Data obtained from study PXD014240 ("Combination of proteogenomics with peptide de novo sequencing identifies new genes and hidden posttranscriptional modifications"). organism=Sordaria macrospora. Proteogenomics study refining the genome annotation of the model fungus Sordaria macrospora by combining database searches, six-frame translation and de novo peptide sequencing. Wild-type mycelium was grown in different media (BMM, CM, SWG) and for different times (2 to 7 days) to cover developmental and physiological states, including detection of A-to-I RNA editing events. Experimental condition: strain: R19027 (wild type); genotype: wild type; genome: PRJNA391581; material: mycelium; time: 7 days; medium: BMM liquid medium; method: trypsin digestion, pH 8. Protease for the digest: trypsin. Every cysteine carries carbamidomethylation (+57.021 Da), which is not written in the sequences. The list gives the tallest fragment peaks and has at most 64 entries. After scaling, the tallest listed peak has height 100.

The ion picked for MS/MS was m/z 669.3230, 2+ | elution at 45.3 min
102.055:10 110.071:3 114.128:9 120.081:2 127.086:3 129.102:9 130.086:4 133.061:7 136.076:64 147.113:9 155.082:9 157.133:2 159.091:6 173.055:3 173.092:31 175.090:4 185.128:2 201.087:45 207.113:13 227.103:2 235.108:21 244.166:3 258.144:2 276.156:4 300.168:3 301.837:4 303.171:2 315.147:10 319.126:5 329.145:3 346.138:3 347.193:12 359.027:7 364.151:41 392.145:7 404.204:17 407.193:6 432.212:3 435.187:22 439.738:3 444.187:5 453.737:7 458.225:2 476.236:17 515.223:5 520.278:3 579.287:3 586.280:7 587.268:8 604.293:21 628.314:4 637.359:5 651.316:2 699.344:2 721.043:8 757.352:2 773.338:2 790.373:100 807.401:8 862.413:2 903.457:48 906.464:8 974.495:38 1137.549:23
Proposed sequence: AEYAIWQEAEK (prob. 99%)
Molecular formula: C61H88N14O20
Calculated mass: 1336.6299 Da
Share of listed intensity explained: 80%
Cleavages seen: 9 of 10
Protein: SURP motif domain-containing protein (SMACR_06804, A0A8S8ZI77)
Location: 227-237
Taxon: Sordaria macrospora
Stretches of unproven order: A1-E2
Explained peaks: 102.055 is imm. E, 129.102 is y1-H2O+, 130.086 is y1-NH3+, 136.076 is imm. Y, 147.113 is y1+, 157.133 is AI-CO internal, 159.091 is imm. W, 173.092 is a2+, 185.128 is AI internal, 201.087 is b2+, 207.113 is YA-CO internal, 235.108 is YA internal, 258.144 is y2-H2O+, 276.156 is y2+, 300.168 is IW internal, 315.147 is WQ internal, 329.145 is QEA internal, 346.138 is b3-H2O+, 347.193 is y3+, 364.151 is b3+, 407.193 is a4+, 435.187 is b4+, 444.187 is WQE internal, 458.225 is y4-H2O+, 476.236 is y4+, 515.223 is WQEA internal, 586.280 is y5-H2O+, 587.268 is y5-NH3+, 604.293 is y5+, 790.373 is y6+, 862.413 is b7+, 903.457 is y7+, 974.495 is y8+, 1137.549 is y9+